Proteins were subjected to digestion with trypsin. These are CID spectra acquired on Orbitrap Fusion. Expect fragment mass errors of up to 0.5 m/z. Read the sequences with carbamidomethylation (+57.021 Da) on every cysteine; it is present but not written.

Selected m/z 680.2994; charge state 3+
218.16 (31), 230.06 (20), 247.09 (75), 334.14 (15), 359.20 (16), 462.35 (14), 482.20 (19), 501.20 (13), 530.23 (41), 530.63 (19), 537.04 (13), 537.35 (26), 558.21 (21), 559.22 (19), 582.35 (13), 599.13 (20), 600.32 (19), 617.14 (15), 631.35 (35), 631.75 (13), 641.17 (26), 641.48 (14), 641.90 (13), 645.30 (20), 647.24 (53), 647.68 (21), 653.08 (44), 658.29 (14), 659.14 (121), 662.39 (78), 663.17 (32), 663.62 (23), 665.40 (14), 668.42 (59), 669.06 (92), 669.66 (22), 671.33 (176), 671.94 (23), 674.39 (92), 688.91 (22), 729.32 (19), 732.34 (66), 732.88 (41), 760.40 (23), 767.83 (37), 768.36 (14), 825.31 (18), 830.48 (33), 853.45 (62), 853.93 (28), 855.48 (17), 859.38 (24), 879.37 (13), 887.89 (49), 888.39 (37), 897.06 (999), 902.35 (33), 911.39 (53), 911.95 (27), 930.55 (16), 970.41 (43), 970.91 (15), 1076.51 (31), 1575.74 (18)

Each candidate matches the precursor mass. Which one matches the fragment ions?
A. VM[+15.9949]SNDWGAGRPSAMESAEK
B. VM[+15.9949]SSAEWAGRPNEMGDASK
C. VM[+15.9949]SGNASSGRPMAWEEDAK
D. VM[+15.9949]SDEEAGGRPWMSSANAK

Answer: C

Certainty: very high, 99%
Fragment annotation: {"218.16": "y2+", "247.09": "b2+", "558.21": "b6-H2O+", "674.39": "parent-H2O+++", "688.91": "y12++", "760.40": "y6-NH3+", "767.83": "y14++", "830.48": "y7-H2O+", "853.45": "y16++", "887.89": "y17-H2O++", "897.06": "y17++", "902.35": "b17-H2O++", "911.39": "b17++", "970.41": "y18++", "1076.51": "y9+"}